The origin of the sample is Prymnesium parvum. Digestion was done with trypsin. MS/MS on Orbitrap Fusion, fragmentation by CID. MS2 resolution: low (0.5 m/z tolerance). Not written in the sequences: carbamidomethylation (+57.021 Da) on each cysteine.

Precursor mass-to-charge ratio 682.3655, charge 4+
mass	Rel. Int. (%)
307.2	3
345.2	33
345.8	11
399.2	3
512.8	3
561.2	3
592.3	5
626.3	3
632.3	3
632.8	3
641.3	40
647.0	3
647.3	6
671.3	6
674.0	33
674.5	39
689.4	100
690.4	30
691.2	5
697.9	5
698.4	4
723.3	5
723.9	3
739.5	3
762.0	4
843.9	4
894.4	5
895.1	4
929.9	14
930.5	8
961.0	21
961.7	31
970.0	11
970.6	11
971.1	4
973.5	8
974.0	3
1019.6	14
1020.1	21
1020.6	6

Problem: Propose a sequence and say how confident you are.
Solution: LRENGVLLEGSLLKPSMTVPGVECK [firm, 99%]

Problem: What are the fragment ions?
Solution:
  307.2 y2
  345.2 y6²⁺
  399.2 b3
  512.8 b9²⁺
  592.3 y5
  641.3 b12²⁺
  671.3 y6-H2O
  689.4 y6
  690.4 y6 13C
  697.9 b13²⁺
  723.3 y13²⁺
  762.0 b14²⁺
  961.0 b18-H2O²⁺
  970.0 b18²⁺
  973.5 y18²⁺
  1019.6 b19²⁺

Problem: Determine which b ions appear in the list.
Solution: b3, b9, b12, b13, b14, b18 and b19.

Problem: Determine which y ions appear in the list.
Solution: y2, y5, y6, y13 and y18.

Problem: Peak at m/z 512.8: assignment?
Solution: You are looking at b9²⁺ at m/z 512.8, which corresponds to the first 9 residues (LRENGVLLE), charge 2+.